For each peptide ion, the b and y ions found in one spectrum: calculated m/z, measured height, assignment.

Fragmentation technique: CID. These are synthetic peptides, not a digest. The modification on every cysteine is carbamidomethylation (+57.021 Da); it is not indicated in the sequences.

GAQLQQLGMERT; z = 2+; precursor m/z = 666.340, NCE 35
606.811:100 b11^2 / 593.271:58 y5 / 739.410:29 b7 / 834.414:26 y7 / 706.355:22 y6 / 962.472:22 y8 / 602.311:16 y10^2 / 626.326:14 b6 / 405.209:13 y3 / 536.250:13 y4
927.472:12 b9 / 1075.556:12 y9 / 498.267:11 b5 / 1056.514:11 b10 / 370.208:9 b4 / 796.431:9 b8 / 276.167:8 y2 / 257.124:6 b3 / 481.740:5 y8^2 / 538.282:2 y9^2

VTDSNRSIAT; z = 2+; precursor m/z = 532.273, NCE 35
472.743:100 b9^2 / 873.442:62 b8 / 863.422:23 y8 / 191.103:16 y2 / 482.738:14 y9^2 / 437.225:13 b8^2 / 944.480:12 b9 / 201.123:10 b2 / 517.225:9 b5 / 760.358:9 b7
673.326:7 b6 / 748.395:7 y7 / 432.215:6 y8^2 / 304.187:4 y3 / 661.363:4 y6 / 316.150:3 b3 / 547.320:3 y5 / 964.469:3 y9 / 380.683:2 b7^2 / 331.185:1 y6^2

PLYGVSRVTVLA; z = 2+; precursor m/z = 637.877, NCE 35
593.353:100 b11^2 / 536.811:80 b10^2 / 1072.615:58 b10 / 1064.610:37 y10 / 487.277:29 b9^2 / 973.547:28 b9 / 745.457:24 y7 / 901.547:23 y9 / 872.499:21 b8 / 530.297:13 b5
203.139:12 y2 / 436.753:9 b8^2 / 532.809:8 y10^2 / 773.430:8 b7 / 844.525:8 y8 / 211.144:7 b2 / 374.207:7 b3 / 502.324:7 y5 / 431.229:6 b4 / 403.255:5 y4
617.329:5 b6 / 658.425:5 y6 / 302.207:3 y3 / 387.219:3 b7^2 / 422.766:2 y8^2 / 1177.694:2 y11 / 589.351:1 y11^2

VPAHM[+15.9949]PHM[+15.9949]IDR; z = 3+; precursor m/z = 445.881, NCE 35
570.258:100 y9^2 / 618.784:86 y10^2 / 534.739:33 y8^2 / 581.263:19 b10^2 / 197.128:10 b2 / 392.692:10 y6^2 / 403.230:10 y3 / 466.210:10 y7^2 / 175.119:5 y1 / 393.689:5 b7^2
550.265:5 y4 / 784.377:5 y6

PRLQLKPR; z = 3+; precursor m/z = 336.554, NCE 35
272.172:100 y2 / 513.351:38 y4 / 495.304:34 b4 / 400.267:33 y3 / 254.161:31 b2 / 367.245:27 b3 / 608.388:26 b5 / 175.119:9 y1 / 257.179:9 y4^2 / 377.750:9 y6^2
321.208:8 y5^2 / 248.156:7 b4^2 / 304.698:6 b5^2 / 641.409:3 y5 / 200.637:2 y3^2 / 417.271:2 b7^2 / 136.589:1 y2^2 / 368.745:1 b6^2

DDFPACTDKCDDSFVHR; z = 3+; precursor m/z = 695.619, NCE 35
854.364:100 y14^2 / 663.242:14 b11^2 / 927.898:13 y15^2 / 805.838:9 y13^2 / 645.347:8 y5 / 582.267:7 y9^2 / 770.319:7 y12^2 / 558.315:5 y4 / 760.374:4 y6 / 411.246:3 y3
639.780:3 y10^2 / 706.250:3 b6 / 764.272:3 b13^2 / 955.870:3 b16^2 / 1035.431:3 y8 / 312.178:2 y2 / 323.177:2 y5^2 / 378.130:2 b3 / 380.690:2 y6^2 / 475.182:2 b4
546.219:2 b5 / 605.729:2 b10^2 / 720.756:2 b12^2 / 807.298:2 b7 / 837.806:2 b14^2 / 875.401:2 y7 / 887.340:2 b15^2 / 922.325:2 b8 / 1163.526:2 y9 / 231.061:1 b2
518.219:1 y8^2 / 985.412:1 y16^2 / 1050.420:1 b9

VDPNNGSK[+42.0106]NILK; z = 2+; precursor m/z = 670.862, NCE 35
563.814:100 y10^2 / 621.328:4 y11^2 / 801.483:4 y7 / 540.241:2 b5 / 657.429:2 y5 / 915.526:2 y8 / 1126.621:2 y10 / 1194.611:2 b11 / 427.704:1 b8^2 / 487.324:1 y4
744.461:1 y6 / 1081.527:1 b10

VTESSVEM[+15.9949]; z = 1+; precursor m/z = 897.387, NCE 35
732.341:100 b7 / 603.298:98 b6 / 568.228:63 y5 / 697.271:52 y6 / 481.196:38 y4 / 394.164:33 y3 / 295.096:27 y2 / 504.230:27 b5 / 798.319:10 y7 / 417.198:8 b4
330.166:4 b3

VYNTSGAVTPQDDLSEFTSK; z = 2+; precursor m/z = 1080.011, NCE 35
1266.585:100 y11 / 1367.633:99 y12 / 893.436:20 b9 / 792.389:16 b8 / 1466.701:16 y13 / 1594.760:10 y15 / 698.336:7 y6 / 482.261:6 y4 / 693.320:6 b7 / 948.945:6 y18^2
926.447:4 y8 / 1041.474:4 y9 / 1537.738:4 y14 / 1681.792:4 y16 / 611.304:3 y5 / 811.420:3 y7 / 1461.686:3 b14 / 1677.760:3 b16 / 335.193:2 y3 / 478.230:2 b4
891.923:2 y17^2 / 1824.829:2 b17 / 565.262:1 b5 / 841.399:1 y16^2 / 1169.532:1 y10 / 1233.575:1 b12 / 1782.839:1 y17 / 1925.876:1 b18

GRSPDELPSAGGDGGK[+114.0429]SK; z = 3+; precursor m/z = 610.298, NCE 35
537.762:100 y11^2 / 755.368:83 b7 / 819.396:53 y8 / 534.259:37 b11^2 / 505.749:29 b10^2 / 762.374:27 y7 / 562.770:23 b12^2 / 705.353:20 y6 / 590.326:18 y5 / 642.284:16 b6
410.201:15 y8^2 / 533.304:13 y4 / 426.714:11 b8^2 / 798.374:11 b16^2 / 470.230:10 b9^2 / 808.382:10 y16^2 / 1074.517:10 y11 / 445.720:9 y9^2 / 594.304:8 y12^2 / 648.794:8 b14^2
890.433:8 y9 / 353.180:7 y6^2 / 378.188:7 b7^2 / 381.691:7 y7^2 / 841.890:6 b17^2 / 977.465:6 y10 / 1010.490:6 b10 / 489.236:5 y10^2 / 513.242:5 b5 / 939.453:5 b9
257.124:4 b5^2 / 476.283:4 y3 / 234.145:3 y2 / 398.215:3 b4 / 620.284:3 b13^2 / 658.826:3 y13^2 / 1067.512:3 b11 / 295.666:2 y5^2 / 677.305:2 b15^2 / 716.339:2 y14^2
1124.533:2 b12 / 301.162:1 b3 / 321.646:1 b6^2

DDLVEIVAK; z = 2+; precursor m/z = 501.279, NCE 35
559.345:100 y5 / 658.413:84 y6 / 443.214:50 b4 / 344.145:40 b3 / 771.497:36 y7 / 231.061:16 b2 / 443.766:14 y8^2 / 784.409:14 b7 / 386.252:13 y7^2 / 430.302:13 y4
317.218:9 y3 / 685.340:9 b6 / 218.150:8 y2 / 572.256:7 b5 / 855.446:6 b8

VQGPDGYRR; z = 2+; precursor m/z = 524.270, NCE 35
551.305:100 y4 / 497.235:47 b5 / 410.707:36 y7^2 / 228.134:25 b2 / 276.156:24 y4^2 / 175.119:16 y1 / 873.421:14 b8 / 474.736:8 y8^2 / 382.208:7 b4 / 285.156:6 b3
820.406:5 y7 / 494.283:3 y3 / 331.220:1 y2 / 333.670:1 y5^2

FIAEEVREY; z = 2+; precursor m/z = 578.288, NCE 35
895.416:100 y7 / 261.160:23 b2 / 824.378:19 y6 / 467.225:18 y3 / 695.336:17 y5 / 566.293:12 y4 / 845.452:12 b7 / 487.751:11 b8^2 / 974.494:11 b8 / 689.350:9 b6
448.211:8 y7^2 / 461.239:8 b4 / 332.197:7 b3 / 504.753:6 y8^2 / 590.282:3 b5 / 182.081:2 y1 / 311.124:2 y2 / 412.693:2 y6^2 / 1008.500:2 y8

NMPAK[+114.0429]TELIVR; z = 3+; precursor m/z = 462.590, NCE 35
570.840:100 y9^2 / 500.355:21 y4 / 246.091:17 b2 / 443.708:16 b7^2 / 387.271:10 y3 / 636.361:6 y10^2 / 274.187:4 y2 / 365.727:3 y6^2 / 486.795:3 y7^2 / 629.398:3 y5
175.119:2 y1 / 379.187:2 b6^2 / 414.181:2 b4 / 556.792:2 b9^2 / 250.681:1 y4^2 / 328.663:1 b5^2 / 522.314:1 y8^2 / 606.326:1 b10^2 / 656.318:1 b5 / 730.446:1 y6